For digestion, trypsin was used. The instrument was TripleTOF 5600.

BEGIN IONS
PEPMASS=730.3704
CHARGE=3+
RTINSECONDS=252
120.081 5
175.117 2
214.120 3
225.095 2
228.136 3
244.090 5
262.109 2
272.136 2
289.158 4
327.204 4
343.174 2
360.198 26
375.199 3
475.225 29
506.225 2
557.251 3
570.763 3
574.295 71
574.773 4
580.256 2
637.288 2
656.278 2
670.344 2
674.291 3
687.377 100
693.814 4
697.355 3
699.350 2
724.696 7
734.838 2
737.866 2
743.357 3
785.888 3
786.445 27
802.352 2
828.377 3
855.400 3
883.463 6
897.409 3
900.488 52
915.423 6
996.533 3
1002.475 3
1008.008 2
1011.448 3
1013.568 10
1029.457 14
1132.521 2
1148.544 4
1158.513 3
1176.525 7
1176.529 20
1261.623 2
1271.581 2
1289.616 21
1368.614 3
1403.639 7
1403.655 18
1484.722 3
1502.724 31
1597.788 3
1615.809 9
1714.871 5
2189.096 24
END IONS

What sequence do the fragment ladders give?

A neutral mass of 2188.089 Da follows from the precursor at m/z 730.3704 with charge 3+.

y series (read from the C-terminus; start 19.018, water plus a proton):
y1 175.117: +156.099 = R
y2 289.158: +114.041 = N
y3 360.198: +71.040 = A
y4 475.225: +115.027 = D
y5 574.295: +99.070 = V
y6 687.377: +113.082 = L/I
y7 786.445: +99.068 = V
y8 900.488: +114.043 = N
y9 1013.568: +113.080 = L/I
Last y ion to whole peptide (MH+): 1175.53 = a gap (residues unknown)

b ladder as read from the N-terminus, with a proton (1.007) as the base:
b 828.377: +827.370 = a gap (residues unknown)
b 915.423: +87.046 = S
b 1029.457: +114.034 = N
b 1176.529: +147.072 = F
b 1289.616: +113.087 = L/I
b 1403.655: +114.039 = N
b 1502.724: +99.069 = V
b 1615.809: +113.085 = L/I
b 1714.871: +99.062 = V

Result: <gap 827.370>SNFLNVLVDANR, incomplete where a mass is shown. L = Leu or Ile.

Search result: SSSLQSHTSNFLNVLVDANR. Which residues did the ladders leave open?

- SSSLQSHT: calculated 827.377, observed 827.370
Whole peptide: calculated 2188.087 Da, measured 2188.089.

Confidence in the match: 99%
Peak annotations: 687.377 y6 | 574.295 y5 | 900.488 y8 | 1502.724 b14 | 475.225 y4 | 786.445 y7 | 360.198 y3 | 2189.096 prec | 1289.616 b12 | 1176.529 b11 | 1403.655 b13 | 1029.457 b10 | 1013.568 y9 | 1615.809 b15 | 724.696 prec-NH3 3+ | 915.423 b9 | 883.463 y8-NH3 | 120.081 immonium F | 244.090 b3-H2O | 1714.871 b16 | 693.814 b13-NH3 2+ | 327.204 int. LNV | 289.158 y2 | 828.377 b8 | 1011.448 b10-H2O | 375.199 int. NFL | 228.136 int. LN | 1158.513 b11-H2O | 897.409 b9-H2O | 214.120 int. NV | 743.357 b14-NH3 2+ | 1484.722 b14-H2O | 1597.788 b15-H2O | 996.533 y9-NH3 | 670.344 y6-NH3 | 272.136 y2-NH3 | 175.117 y1 | 343.174 y3-NH3 | 506.225 b10-H2O 2+ | 580.256 b11-NH3 2+ | 1261.623 a12 | 1271.581 b12-H2O | 1008.008 b19 2+